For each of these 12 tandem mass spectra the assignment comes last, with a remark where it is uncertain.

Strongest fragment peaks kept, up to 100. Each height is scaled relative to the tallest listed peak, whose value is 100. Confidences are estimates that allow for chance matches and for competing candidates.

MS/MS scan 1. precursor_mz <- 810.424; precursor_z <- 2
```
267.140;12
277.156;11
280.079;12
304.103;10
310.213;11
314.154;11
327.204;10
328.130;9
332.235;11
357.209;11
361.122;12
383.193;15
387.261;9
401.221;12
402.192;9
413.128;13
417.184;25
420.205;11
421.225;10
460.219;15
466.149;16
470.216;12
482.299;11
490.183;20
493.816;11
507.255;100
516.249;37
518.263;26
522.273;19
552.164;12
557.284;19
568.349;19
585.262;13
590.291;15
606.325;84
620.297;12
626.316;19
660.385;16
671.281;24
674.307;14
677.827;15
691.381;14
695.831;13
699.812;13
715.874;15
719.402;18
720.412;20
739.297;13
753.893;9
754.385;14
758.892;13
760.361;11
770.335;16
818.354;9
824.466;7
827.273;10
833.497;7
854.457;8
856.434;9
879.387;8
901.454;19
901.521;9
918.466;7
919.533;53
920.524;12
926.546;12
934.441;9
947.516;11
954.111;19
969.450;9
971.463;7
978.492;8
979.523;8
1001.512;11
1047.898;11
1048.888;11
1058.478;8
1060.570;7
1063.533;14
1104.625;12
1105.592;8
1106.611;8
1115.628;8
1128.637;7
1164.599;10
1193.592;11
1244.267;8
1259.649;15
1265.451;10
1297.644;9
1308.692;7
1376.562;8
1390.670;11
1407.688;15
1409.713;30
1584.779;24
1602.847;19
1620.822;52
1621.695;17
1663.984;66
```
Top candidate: LVNGMGQ(+0.98)SLIVSWSK - 50%; alternatively LVN(+0.98)GMGQSLIVSWSK - 45%
Assigned peaks for the leading candidate: 507.255 y4; 606.325 y5; 719.402 y6; 919.533 y8; 1105.592 y10; 1407.688 y13; 753.893 y14(2+); 327.204 b3; 901.454 b9; 901.521 y8-18; 1390.670 y13-17; 695.831 y13-17(2+); 770.335 b8-18; 460.219 VSWS internal

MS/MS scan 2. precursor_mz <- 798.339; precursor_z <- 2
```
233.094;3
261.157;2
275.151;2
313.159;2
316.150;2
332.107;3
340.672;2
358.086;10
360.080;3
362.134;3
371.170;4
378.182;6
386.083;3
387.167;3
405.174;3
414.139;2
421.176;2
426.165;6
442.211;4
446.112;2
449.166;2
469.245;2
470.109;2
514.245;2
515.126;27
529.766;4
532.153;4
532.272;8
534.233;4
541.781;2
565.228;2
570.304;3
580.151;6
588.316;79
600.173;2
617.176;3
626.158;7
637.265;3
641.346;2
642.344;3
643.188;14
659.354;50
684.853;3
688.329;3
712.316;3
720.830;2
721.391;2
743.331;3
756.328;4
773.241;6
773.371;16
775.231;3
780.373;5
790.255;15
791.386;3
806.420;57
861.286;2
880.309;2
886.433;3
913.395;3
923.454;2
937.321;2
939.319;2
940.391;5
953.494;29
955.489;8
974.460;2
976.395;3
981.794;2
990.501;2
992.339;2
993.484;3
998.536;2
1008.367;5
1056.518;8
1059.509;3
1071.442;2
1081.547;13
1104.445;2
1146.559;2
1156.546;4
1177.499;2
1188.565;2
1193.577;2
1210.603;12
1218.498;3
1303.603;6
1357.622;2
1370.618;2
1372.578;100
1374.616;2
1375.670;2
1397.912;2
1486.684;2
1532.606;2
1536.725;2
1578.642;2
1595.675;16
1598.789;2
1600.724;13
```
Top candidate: C(+119.00)YEQFFAPLC(+57.02)AK - 85%; alternatively something else - 15%
Theoretical neutral mass: 1594.6618 Da | Share of listed intensity explained: 52% | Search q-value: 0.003 | Order not shown by the fragments: C1-Y2, P8-L9, C10-K12
Assigned peaks: 378.182 y3; 588.316 y5; 659.354 y6; 806.420 y7; 953.494 y8; 1081.547 y9; 1210.603 y10; 386.083 b2; 515.126 b3; 643.188 b4; 790.255 b5; 937.321 b6; 1008.367 b7; 1218.498 b9; 1193.577 y10-17; 626.158 b4-17; 773.241 b5-17; 358.086 a2; 1595.675 precursor; 387.167 EQF-18 internal; 405.174 EQF internal; 442.211 APLC(+57.02) internal

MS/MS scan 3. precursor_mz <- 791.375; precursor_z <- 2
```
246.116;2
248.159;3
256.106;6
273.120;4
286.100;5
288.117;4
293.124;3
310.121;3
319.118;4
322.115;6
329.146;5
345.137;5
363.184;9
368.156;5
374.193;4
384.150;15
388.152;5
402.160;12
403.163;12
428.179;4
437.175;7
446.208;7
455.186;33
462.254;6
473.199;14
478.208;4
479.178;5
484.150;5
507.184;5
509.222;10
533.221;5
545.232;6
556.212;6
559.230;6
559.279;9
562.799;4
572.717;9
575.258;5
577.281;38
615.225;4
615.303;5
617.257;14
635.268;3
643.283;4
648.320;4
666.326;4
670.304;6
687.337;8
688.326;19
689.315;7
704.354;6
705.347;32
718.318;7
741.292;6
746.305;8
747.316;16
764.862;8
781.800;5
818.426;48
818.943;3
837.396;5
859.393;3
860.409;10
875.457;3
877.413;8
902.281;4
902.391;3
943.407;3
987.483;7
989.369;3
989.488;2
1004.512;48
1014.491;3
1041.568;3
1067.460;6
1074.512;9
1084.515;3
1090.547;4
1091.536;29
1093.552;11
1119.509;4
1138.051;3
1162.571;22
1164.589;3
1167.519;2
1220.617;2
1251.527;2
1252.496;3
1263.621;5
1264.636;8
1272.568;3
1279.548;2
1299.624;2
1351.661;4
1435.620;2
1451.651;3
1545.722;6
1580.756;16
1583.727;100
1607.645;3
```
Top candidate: SGSSTASWIQN(+0.98)VDTK - 98%
Theoretical neutral mass: 1580.7318 Da | Share of listed intensity explained: 37% | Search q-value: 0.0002 | Order not shown by the fragments: S1-S4
Assigned peaks: 248.159 y2; 363.184 y3; 462.254 y4; 577.281 y5; 705.347 y6; 818.426 y7; 1004.512 y8; 1091.536 y9; 1162.571 y10; 1263.621 y11; 877.413 b9; 1435.620 b14; 559.279 y5-18; 687.337 y6-18; 987.483 y8-17; 1074.512 y9-17; 402.160 b5-18; 473.199 b6-18; 746.305 b8-18; 859.393 b9-18

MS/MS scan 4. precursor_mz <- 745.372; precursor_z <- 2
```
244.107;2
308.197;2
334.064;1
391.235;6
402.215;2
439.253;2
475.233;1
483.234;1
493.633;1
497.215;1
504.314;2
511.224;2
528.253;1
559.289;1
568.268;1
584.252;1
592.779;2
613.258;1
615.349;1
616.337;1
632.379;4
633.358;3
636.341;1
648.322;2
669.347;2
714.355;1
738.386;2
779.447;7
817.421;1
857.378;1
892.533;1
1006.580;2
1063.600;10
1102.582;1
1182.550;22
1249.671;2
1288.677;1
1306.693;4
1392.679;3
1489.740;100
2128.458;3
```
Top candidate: PPIPLDLMMC(+57.02)FR - 90%
Theoretical neutral mass: 1488.7291 Da | Share of listed intensity explained: 66% | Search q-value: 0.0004 | Order not shown by the fragments: P4-D6, L7-M8, M9-R12
Assigned peaks: 613.258 y4; 857.378 y6; 1182.550 y9; 648.322 y10(2+); 1392.679 y11; 308.197 b3; 633.358 b6; 615.349 b6-18; 1489.740 precursor

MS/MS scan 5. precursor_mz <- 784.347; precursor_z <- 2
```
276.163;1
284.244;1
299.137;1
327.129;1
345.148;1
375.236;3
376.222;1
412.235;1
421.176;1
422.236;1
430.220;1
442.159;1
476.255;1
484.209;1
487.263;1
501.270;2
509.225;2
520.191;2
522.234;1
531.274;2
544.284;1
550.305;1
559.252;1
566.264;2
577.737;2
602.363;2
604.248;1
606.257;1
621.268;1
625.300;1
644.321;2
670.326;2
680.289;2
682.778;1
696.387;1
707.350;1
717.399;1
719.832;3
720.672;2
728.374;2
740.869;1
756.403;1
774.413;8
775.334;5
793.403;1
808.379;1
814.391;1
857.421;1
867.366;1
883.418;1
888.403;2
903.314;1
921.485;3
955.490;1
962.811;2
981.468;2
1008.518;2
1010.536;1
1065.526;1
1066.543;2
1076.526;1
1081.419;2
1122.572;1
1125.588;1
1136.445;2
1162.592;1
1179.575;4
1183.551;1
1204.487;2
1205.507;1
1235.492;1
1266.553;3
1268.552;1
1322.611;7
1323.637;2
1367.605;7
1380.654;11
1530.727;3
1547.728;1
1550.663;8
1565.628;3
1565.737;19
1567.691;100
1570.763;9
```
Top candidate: EATLQDC(+57.02)PSGPWGK plus a sodium ion in place of a proton (+21.982 Da), site not determined - 40%; alternatively something else - 60%
Assigned peaks: 487.263 y4; 544.284 y5; 728.374 y7; 888.403 y8; 1266.553 y11; 1367.605 y12; 719.832 y13(2+); 680.289 b6; 1081.419 b10; 1136.445 y10-17; 775.334 precursor-18(2+); 1567.691 precursor

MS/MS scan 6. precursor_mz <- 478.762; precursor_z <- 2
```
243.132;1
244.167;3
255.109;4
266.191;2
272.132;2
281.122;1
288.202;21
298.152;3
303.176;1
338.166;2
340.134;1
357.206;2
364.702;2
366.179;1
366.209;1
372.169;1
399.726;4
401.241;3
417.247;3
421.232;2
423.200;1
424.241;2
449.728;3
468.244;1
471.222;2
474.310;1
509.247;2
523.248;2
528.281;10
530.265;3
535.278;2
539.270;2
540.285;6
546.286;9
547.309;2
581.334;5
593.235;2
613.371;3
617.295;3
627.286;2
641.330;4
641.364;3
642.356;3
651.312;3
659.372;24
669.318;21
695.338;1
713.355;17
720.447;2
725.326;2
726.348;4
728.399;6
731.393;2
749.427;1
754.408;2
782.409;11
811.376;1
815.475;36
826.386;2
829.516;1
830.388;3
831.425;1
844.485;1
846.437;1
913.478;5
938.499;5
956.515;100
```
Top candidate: (+26.02)-DRIEEIR - 80%; alternatively something else - 20%
Assigned peaks: 288.202 y2; 417.247 y3; 546.286 y4; 659.372 y5; 815.475 y6; 298.152 b2; 540.285 b4; 669.318 b5; 782.409 b6; 528.281 y4-18; 641.364 y5-18; 642.356 y5-17; 399.726 y6-17(2+); 281.122 b2-17; 523.248 b4-17; 651.312 b5-18; 641.330 a5; 754.408 a6; 956.515 precursor

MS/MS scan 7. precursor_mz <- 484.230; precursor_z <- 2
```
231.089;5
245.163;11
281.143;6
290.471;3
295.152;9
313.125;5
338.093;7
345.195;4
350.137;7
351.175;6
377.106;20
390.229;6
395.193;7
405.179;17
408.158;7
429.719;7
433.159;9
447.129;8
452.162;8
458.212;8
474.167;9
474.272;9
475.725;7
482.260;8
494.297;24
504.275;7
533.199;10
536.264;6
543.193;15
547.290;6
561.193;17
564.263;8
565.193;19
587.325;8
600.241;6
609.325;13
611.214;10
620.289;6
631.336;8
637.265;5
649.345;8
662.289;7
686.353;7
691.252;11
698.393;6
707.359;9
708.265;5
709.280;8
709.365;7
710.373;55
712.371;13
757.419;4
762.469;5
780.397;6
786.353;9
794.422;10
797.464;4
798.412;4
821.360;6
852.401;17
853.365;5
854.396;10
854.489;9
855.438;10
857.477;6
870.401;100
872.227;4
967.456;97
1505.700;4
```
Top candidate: PC(+57.02)TDSFIK - 99%
Theoretical neutral mass: 966.4481 Da | Share of listed intensity explained: 47% | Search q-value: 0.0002 | Order not shown by the fragments: none
Assigned peaks: 494.297 y4; 609.325 y5; 710.373 y6; 870.401 y7; 474.167 b4; 561.193 b5; 708.265 b6; 821.360 b7; 852.401 y7-18; 543.193 b5-18; 533.199 a5; 967.456 precursor; 350.137 DSF internal

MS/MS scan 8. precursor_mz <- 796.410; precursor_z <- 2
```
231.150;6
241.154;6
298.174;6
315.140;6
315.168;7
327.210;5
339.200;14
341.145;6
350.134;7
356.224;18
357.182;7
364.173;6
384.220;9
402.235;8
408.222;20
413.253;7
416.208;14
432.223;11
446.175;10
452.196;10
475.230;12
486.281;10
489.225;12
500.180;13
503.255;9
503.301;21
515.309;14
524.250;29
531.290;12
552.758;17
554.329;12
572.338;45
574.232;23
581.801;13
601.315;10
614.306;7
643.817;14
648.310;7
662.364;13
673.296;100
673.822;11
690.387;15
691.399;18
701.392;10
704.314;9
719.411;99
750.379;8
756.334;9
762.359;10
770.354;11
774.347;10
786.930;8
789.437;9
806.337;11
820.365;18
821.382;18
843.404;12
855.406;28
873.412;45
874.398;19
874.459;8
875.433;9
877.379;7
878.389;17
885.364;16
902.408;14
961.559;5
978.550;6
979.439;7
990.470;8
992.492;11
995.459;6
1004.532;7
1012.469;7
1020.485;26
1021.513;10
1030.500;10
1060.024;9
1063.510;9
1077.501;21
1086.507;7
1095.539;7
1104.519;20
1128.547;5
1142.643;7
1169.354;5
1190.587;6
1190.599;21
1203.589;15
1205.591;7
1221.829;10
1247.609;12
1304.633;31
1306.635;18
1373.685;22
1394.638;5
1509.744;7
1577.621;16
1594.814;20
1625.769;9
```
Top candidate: VTPGSTC(+57.02)AVFGLGGVGL - 99%
Theoretical neutral mass: 1590.8076 Da | Share of listed intensity explained: 29% | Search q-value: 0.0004 | Order not shown by the fragments: V1-P3, G4-A8, V15-L17
Assigned peaks: 402.235 y5; 515.309 y6; 572.338 y7; 719.411 y8; 298.174 b3; 774.347 b8; 873.412 b9; 1020.485 b10; 1077.501 b11; 1190.587 b12; 1247.609 b13; 1304.633 b14; 1373.685 y15-18; 756.334 b8-18; 855.406 b9-18; 992.492 a10; 574.232 PGSTC(+57.02)A internal

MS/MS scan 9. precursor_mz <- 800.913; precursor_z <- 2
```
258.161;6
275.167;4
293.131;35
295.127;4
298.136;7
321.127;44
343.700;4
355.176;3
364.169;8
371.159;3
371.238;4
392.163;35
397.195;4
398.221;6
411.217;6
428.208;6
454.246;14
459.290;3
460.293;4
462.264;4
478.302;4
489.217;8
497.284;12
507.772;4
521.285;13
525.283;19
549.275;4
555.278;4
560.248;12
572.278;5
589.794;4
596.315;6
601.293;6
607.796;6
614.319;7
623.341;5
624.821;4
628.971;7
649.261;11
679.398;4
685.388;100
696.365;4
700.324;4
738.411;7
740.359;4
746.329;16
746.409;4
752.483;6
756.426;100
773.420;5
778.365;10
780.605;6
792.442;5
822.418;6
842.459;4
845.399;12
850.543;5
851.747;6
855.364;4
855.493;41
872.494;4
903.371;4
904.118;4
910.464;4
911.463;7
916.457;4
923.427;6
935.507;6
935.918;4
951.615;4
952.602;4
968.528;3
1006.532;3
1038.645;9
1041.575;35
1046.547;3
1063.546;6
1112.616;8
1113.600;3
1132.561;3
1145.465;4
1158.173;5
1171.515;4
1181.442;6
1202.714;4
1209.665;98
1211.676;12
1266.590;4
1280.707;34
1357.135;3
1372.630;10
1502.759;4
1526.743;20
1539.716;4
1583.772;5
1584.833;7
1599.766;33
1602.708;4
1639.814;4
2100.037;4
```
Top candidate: (+26.02)-MYAPAWVAPEALQK - 85%; alternatively something else - 15%
Theoretical neutral mass: 1599.8119 Da | Share of listed intensity explained: 60% | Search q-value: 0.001 | Order not shown by the fragments: M1-Y2, P9-E10, A11-L12, Q13-K14
Assigned peaks: 275.167 y2; 459.290 y4; 685.388 y6; 756.426 y7; 855.493 y8; 1041.575 y9; 521.285 y9(2+); 1112.616 y10; 1209.665 y11; 1280.707 y12; 321.127 b2; 392.163 b3; 489.217 b4; 560.248 b5; 746.329 b6; 845.399 b7; 738.411 y7-18; 293.131 a2; 364.169 a3; 355.176 PAW internal; 454.246 PAWV internal; 525.283 PAWVA internal

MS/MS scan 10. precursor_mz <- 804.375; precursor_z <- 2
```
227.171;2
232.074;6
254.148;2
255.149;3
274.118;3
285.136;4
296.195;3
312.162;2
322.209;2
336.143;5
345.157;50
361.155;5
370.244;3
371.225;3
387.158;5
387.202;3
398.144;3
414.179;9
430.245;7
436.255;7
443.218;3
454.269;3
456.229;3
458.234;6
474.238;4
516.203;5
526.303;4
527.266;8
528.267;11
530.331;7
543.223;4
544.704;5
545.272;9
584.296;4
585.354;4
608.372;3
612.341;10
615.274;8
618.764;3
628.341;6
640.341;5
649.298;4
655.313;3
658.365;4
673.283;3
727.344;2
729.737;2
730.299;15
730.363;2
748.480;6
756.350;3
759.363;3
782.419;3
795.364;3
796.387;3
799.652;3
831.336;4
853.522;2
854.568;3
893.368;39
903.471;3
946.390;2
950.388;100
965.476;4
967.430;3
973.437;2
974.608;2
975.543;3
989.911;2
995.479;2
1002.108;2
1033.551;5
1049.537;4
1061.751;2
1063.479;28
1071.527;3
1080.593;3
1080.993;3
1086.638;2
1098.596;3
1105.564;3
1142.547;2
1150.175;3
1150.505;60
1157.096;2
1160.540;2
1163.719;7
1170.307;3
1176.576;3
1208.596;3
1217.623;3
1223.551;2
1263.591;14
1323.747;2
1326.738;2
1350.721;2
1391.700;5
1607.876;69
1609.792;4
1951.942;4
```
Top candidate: AC(+57.02)LISLGYDVEN(-17.03)DR - 70%; alternatively something else - 30%
Assigned peaks: 387.158 y3; 516.203 y4; 615.274 y5; 730.299 y6; 893.368 y7; 950.388 y8; 1063.479 y9; 1150.505 y10; 1263.591 y11; 232.074 b2; 345.157 b3; 458.234 b4; 545.272 b5; 658.365 b6; 527.266 b5-18; 640.341 b6-18; 430.245 a4; 795.364 precursor-18(2+); 474.238 C(+57.02)LIS internal

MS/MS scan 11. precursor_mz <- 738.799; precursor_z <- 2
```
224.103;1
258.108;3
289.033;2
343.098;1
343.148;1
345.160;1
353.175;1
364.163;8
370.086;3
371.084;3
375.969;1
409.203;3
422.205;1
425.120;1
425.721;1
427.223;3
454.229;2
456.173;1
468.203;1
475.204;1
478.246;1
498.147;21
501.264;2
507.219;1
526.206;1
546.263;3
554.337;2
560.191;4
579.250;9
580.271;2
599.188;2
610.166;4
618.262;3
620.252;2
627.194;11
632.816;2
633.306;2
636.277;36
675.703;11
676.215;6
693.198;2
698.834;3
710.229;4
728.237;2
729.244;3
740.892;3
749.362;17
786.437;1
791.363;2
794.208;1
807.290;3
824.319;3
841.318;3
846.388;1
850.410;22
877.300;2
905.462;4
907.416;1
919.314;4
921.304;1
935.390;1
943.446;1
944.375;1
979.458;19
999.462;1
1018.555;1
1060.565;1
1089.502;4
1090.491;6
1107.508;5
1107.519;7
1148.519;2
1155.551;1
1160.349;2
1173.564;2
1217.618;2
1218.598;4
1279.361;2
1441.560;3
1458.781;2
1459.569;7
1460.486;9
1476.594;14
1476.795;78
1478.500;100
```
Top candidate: C(+119.00)FQETIGSQC(+57.02)GK - 85%; alternatively something else - 15%
Theoretical neutral mass: 1475.5843 Da | Share of listed intensity explained: 37% | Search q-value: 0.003 | Order not shown by the fragments: C1-F2, S8-Q9, C10-K12
Assigned peaks: 364.163 y3; 579.250 y5; 636.277 y6; 749.362 y7; 850.410 y8; 979.458 y9; 1107.508 y10; 370.086 b2; 498.147 b3; 627.194 b4; 728.237 b5; 841.318 b6; 475.204 y4-17; 618.262 y6-18; 1089.502 y10-18; 1090.491 y10-17; 610.166 b4-17; 710.229 b5-18; 1476.594 precursor

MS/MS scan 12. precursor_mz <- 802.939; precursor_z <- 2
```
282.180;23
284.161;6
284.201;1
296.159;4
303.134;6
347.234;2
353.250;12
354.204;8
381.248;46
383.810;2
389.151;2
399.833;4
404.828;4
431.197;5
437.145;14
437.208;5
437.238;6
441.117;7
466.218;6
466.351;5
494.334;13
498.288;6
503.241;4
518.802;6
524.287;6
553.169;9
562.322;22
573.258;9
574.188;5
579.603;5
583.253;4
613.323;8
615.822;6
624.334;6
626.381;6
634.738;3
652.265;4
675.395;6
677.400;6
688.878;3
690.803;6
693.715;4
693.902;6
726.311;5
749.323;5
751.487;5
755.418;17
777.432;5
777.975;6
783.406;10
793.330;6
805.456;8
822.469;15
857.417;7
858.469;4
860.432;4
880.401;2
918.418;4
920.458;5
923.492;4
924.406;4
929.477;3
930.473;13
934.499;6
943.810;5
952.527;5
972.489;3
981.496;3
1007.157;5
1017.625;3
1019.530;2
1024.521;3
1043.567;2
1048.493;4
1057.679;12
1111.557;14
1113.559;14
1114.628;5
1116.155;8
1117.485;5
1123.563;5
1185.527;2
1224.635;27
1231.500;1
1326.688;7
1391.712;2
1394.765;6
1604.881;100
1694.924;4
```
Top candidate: PLAVLC(+57.02)EFISQSIK - 99%
Theoretical neutral mass: 1603.8644 Da | Share of listed intensity explained: 44% | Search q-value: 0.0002 | Order not shown by the fragments: P1-A3, C6-E7, S10-Q11, S12-K14
Assigned peaks: 347.234 y3; 562.322 y5; 675.395 y6; 822.469 y7; 1111.557 y9; 1224.635 y10; 282.180 b3; 381.248 b4; 494.334 b5; 783.406 b7; 930.473 b8; 1043.567 b9; 805.456 y7-17; 934.499 y8-17; 688.878 y12-18(2+); 1604.881 precursor

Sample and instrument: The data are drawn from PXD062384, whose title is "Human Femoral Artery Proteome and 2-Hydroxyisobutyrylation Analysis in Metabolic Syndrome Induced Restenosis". The sample originates from Homo sapiens. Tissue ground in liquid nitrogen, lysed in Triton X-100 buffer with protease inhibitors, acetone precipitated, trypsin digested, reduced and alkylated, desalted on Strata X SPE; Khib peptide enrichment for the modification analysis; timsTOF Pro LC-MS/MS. Protein digestion was performed with trypsin. The experiment used timsTOF Pro as its mass spectrometer. Where isotope peaks gave a fragment's charge, it was converted to its singly charged m/z.